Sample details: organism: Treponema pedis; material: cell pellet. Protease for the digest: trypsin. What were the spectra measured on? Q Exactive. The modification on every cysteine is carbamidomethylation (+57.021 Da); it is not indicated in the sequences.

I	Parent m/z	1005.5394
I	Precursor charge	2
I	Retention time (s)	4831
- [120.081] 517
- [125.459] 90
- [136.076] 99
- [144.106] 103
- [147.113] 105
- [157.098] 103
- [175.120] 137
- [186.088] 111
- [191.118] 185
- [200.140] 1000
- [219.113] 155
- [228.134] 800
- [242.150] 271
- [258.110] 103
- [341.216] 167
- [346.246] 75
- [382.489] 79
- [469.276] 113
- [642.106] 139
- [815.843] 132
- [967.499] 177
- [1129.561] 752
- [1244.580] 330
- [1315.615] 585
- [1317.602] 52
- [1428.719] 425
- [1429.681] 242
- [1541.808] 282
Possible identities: {"NIIQLLADYGSNISGLYR": "high, 90%"}
Theoretical neutral mass: 2009.0582 Da
Mass error: +3.0 ppm
Share of listed intensity explained: 68%
Backbone bonds with an ion: 8 of 17
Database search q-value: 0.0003
From protein: Phosphoribosyl transferase (TPE_1884, S6A0T5)
Protein positions: 323-340
Observed mass: 2009.064 Da
Stretches of unproven order: N1-I2, Y9-Y17
Annotated peaks: 136.076 (immonium Y), 175.120 (y1), 200.140 (a2), 228.134 (b2), 242.150 (internal IQ), 341.216 (b3), 469.276 (b4), 1129.561 (y10), 1244.580 (y11), 1315.615 (y12), 1428.719 (y13), 1541.808 (y14)